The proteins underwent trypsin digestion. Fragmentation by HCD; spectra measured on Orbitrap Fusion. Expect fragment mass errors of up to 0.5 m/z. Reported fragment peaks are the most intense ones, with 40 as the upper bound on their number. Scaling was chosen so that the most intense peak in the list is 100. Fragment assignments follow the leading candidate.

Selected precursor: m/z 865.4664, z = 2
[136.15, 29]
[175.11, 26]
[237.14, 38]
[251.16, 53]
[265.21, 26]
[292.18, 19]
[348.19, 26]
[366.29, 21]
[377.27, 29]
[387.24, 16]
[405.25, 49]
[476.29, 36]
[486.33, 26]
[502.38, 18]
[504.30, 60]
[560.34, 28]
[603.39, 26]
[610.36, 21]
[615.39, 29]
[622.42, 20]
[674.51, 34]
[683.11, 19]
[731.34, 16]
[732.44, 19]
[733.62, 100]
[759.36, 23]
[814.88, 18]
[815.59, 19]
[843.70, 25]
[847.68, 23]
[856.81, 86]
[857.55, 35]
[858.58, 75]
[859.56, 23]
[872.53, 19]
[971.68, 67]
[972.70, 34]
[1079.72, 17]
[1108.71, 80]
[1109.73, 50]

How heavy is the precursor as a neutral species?
The m/z less the proton mass (1.00728), all multiplied by 2, is 1728.918 Da.

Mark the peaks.
136.15 imm(Y); 175.11 y1; 237.14 a2; 265.21 b2; 348.19 b3-H2O; 366.29 b3; 476.29 b4-H2O; 486.33 y8++; 502.38 y4; 615.39 y5; 622.42 b5; 683.11 y11++; 731.34 a6; 733.62 y12++; 759.36 b6; 856.81 precursor-H2O++; 858.58 y7; 859.56 y7 M+1; 872.53 b7; 971.68 y8; 972.70 y8 M+1; 1108.71 y9; 1109.73 y9 M+1

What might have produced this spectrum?
- TYTQQHLNELTLLR | 99%

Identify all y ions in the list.
y1, y4, y5, y7, y8, y9, y11 and y12.

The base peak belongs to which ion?
m/z 733.62 is y12++: the last 12 residues (TQQHLNELTLLR), charge 2+.

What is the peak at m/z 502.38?
The ion y4 accounts for m/z 502.38: the last 4 residues (TLLR), charge 1+.

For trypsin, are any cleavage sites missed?
The peptide contains none.